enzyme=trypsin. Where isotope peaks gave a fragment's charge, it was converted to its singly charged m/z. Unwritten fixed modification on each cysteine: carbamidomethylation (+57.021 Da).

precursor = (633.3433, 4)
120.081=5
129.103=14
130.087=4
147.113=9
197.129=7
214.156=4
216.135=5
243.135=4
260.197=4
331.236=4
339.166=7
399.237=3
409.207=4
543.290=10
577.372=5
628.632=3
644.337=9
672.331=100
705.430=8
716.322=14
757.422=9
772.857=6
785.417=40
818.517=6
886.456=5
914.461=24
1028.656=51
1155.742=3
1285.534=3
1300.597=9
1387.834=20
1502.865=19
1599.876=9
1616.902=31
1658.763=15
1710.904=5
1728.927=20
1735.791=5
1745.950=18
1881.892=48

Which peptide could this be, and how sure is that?
RLESGEIENDGSSKPILQFVAIK
Conf.: 99%

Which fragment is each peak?
147.113 y1 | 260.197 y2 | 331.236 y3 | 577.372 y5 | 705.430 y6 | 818.517 y7 | 1028.656 y9 | 1387.834 y13 | 1502.865 y14 | 1616.902 y15 | 1745.950 y16 | 399.237 b3 | 543.290 b5 | 672.331 b6 | 785.417 b7 | 914.461 b8 | 129.103 y1-H2O | 130.087 y1-NH3 | 1599.876 y15-NH3 | 1728.927 y16-NH3 | 644.337 a6 | 757.422 a7 | 216.135 internal SK | 243.135 internal LE | 120.081 immonium F